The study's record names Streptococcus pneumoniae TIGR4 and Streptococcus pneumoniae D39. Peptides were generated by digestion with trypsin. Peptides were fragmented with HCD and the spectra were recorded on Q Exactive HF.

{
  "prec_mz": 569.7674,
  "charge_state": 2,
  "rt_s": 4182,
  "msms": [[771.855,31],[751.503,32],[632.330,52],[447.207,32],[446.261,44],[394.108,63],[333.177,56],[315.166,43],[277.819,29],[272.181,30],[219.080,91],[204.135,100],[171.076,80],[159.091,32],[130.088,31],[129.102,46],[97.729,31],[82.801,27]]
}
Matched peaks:
| m/z | ion |
|---|---|
| 204.135 | y2 |
| 219.080 | a2 |
| 394.108 | b3 |
| 333.177 | y3 |
| 632.330 | y5 |
| 129.102 | y1-H2O |
| 446.261 | y4 |
| 315.166 | y3-H2O |
| 447.207 | int M[Oxidation]LW |
| 159.091 | imm W |
| 130.088 | y1-NH3 |
Proposed peptide: DMM[Oxidation]LWLEGK
Conf.: 85%
Competing matches: DM[Oxidation]MLWLEGK (15%)
Modifications: oxidation on M3; Chemical formula: C50H79N11O15S2; Precursor mass error: +0.3 ppm; Matched intensity: 69%